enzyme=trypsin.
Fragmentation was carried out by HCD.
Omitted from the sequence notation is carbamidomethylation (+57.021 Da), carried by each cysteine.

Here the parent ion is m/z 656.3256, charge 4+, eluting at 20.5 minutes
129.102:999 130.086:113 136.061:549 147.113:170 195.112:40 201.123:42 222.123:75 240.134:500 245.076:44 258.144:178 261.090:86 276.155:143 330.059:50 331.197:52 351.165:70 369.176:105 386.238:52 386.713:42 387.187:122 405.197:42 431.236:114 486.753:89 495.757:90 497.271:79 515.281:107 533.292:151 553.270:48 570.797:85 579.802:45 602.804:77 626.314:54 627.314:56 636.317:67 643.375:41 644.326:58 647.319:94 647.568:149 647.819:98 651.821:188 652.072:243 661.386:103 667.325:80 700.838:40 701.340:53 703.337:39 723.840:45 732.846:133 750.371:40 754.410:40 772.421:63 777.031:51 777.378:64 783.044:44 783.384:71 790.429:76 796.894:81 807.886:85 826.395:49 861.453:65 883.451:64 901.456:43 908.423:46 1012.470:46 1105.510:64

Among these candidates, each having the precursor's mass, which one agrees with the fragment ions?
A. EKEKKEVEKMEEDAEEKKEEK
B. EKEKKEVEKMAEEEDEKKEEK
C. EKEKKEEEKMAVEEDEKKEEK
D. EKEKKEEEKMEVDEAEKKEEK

Answer: D
For the b and y ions, the match counts are 17 for A, 15 for B, 20 for C and 24 for D.

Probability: 99%
Annotated peaks:
129.102 y1-H2O
240.134 b2-H2O
652.072 prec-NH3++++
651.821 prec-H2O++++
258.144 b2
147.113 y1
533.292 y4
276.155 y2
732.846 y12++
387.187 b3
431.236 y7++
130.086 y1-NH3
515.281 b4
369.176 b3-H2O
661.386 y5
495.757 y8++
486.753 y8-H2O++
261.090 internal-ME
570.797 b9-H2O++
807.886 b13-H2O++
796.894 y13++
667.325 y11++
497.271 b4-H2O
602.804 y10++
790.429 y6
783.384 b19+++ iso1
636.317 b10-H2O++
883.451 b7-H2O
772.421 b6
701.340 b11-H2O++ iso1
386.238 internal-KEK
331.197 y5++
553.270 y9++
908.423 b15-NH3++
579.802 b9++
723.840 y12-H2O++
783.044 b19+++
245.076 internal-DE
901.456 b7
386.713 b6++
405.197 y3
643.375 b5
750.371 b12-H2O++
700.838 b11-H2O++
754.410 b6-H2O
703.337 y17+++